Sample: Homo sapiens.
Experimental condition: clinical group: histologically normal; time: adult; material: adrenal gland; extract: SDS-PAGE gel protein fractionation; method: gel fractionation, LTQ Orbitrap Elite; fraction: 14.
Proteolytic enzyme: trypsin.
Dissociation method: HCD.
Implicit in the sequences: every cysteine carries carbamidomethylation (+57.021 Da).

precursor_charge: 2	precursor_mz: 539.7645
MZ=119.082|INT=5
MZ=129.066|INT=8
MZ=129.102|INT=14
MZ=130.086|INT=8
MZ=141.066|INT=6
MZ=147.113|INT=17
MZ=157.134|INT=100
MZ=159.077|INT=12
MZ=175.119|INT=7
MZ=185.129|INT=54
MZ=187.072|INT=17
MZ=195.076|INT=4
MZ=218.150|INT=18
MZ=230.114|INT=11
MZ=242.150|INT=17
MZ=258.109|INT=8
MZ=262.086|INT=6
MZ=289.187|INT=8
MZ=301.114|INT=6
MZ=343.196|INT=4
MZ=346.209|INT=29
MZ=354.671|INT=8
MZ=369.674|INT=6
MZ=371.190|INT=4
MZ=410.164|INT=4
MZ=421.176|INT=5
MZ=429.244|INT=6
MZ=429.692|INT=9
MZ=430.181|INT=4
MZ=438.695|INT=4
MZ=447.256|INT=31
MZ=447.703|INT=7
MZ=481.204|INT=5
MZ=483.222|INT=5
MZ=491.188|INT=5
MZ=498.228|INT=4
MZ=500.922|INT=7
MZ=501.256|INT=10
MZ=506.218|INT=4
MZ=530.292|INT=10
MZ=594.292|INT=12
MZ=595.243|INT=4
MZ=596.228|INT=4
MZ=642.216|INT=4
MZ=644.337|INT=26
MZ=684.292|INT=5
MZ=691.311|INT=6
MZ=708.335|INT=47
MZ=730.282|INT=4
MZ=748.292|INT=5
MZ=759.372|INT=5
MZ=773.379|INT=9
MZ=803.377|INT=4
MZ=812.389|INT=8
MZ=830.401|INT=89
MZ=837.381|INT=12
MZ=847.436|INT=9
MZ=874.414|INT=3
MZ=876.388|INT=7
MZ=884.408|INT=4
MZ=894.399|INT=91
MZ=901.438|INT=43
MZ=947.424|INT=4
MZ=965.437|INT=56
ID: LAGENM(+15.99)TGAAK
Confidence: near certain
Runners-up: nothing close
Formula: C43H75N13O17S | Theoretical neutral mass: 1077.5125 Da | Precursor mass error: +1.8 ppm | Bond coverage: 10 of 10 | Source protein: Apoptosis-inducing factor 1, mitochondrial (AIFM1, O95831) | Residues whose order the peaks leave open: none
Identified fragments:
m/z 147.113: y1
m/z 218.150: y2
m/z 289.187: y3
m/z 346.209: y4
m/z 447.256: y5
m/z 594.292: y6
m/z 708.335: y7
m/z 354.671: y7^2+
m/z 837.381: y8
m/z 894.399: y9
m/z 447.703: y9^2+
m/z 965.437: y10
m/z 483.222: y10^2+
m/z 185.129: b2
m/z 242.150: b3
m/z 371.190: b4
m/z 129.102: y1-H2O
m/z 130.086: y1-NH3
m/z 429.244: y5-H2O
m/z 530.292: y6-CH4SO
m/z 644.337: y7-CH4SO
m/z 691.311: y7-NH3
m/z 773.379: y8-CH4SO
m/z 830.401: y9-CH4SO
m/z 876.388: y9-H2O
m/z 438.695: y9-H2O^2+
m/z 901.438: y10-CH4SO
m/z 947.424: y10-H2O
m/z 157.134: a2
m/z 343.196: a4
m/z 129.066: int(AG)
m/z 141.066: int(TG-H2O)
m/z 159.077: int(TG)
m/z 187.072: int(GE)
m/z 230.114: int(TGA)
m/z 258.109: int(AGE)
m/z 262.086: int(NM(+15.99))
m/z 301.114: int(GEN)